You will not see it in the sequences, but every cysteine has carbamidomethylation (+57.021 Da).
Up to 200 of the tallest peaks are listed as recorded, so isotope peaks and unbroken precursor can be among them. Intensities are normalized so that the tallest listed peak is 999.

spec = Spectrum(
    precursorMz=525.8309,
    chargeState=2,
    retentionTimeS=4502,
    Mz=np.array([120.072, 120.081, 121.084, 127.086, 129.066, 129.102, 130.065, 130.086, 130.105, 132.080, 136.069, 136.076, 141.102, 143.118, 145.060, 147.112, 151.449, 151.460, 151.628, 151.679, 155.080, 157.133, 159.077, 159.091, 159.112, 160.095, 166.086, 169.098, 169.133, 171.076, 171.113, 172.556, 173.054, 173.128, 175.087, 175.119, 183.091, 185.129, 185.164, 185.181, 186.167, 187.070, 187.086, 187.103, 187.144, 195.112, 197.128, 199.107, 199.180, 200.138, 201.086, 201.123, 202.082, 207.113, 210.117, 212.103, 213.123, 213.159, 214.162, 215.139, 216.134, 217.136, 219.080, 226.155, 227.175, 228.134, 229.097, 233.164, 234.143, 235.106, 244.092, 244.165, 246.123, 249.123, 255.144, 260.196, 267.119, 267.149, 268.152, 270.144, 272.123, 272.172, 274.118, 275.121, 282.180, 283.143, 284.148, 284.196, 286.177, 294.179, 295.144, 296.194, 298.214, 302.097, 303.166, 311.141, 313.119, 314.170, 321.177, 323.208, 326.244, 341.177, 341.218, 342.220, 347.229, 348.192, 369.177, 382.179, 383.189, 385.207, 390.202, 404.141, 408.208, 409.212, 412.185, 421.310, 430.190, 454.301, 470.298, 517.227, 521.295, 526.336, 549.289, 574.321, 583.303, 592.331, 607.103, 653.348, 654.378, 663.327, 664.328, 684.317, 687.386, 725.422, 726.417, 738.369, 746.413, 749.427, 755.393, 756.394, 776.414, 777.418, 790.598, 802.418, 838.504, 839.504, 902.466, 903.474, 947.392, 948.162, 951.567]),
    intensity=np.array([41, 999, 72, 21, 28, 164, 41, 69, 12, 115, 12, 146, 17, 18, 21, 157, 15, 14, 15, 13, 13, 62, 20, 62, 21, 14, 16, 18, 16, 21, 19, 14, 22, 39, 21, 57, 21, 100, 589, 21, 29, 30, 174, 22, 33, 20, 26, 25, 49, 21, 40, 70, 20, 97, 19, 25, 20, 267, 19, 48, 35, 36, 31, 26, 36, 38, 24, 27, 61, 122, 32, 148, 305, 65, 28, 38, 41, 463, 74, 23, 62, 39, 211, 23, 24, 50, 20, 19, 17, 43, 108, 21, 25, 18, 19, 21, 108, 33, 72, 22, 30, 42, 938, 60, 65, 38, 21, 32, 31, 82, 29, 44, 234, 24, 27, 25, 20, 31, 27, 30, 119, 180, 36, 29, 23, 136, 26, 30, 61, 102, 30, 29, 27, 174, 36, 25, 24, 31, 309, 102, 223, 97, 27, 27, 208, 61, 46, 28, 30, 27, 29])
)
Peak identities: y1 = 147.112 | y2 = 244.165 | y3 = 341.218 | y4 = 454.301 | y6 = 654.378 | y7 = 725.422 | y8 = 838.504 | b2 = 213.159 | b3 = 326.244 | y1-H2O = 129.102 | y1-NH3 = 130.086 | y2-H2O = 226.155 | y3-H2O = 323.208 | a2 = 185.164 | internal AEA = 272.123 | internal ALP = 282.180 | internal IIA = 298.214 | internal IAE = 314.170 | internal IAEA = 385.207 | y1-H2O M+1 = 130.105 | a2 M+1 = 186.167 | b2 M+1 = 214.162 | y3 M+1 = 342.220 | y8 M+1 = 839.504
Top candidate: VIIAEALPPK [0.99]
Modified residues: none
Calculated monoisotopic mass: 1049.6485 Da
Intensity explained: 30%
Bonds covered: 7 of 9
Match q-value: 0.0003
Protein match: Polyamine-transporting ATPase 13A3 (ATP13A3, Q9H7F0)
Protein positions: 771-780
Organism: Homo sapiens

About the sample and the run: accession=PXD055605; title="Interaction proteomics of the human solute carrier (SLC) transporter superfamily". Sample origin: Homo sapiens. Experimental condition: strain: HEK 293 Jump In T-REx; material: cells; genotype: overexpression of strep-HA-tagged SLC15A3; treatment: doxycycline induction; dose: 1 µg/mL doxycycline; time: 24 h induction; medium: high-glucose DMEM with 10% FBS; extract: StrepTactin affinity purification. Enzyme used for proteolysis: trypsin. Instrument and fragmentation method: Q Exactive, HCD.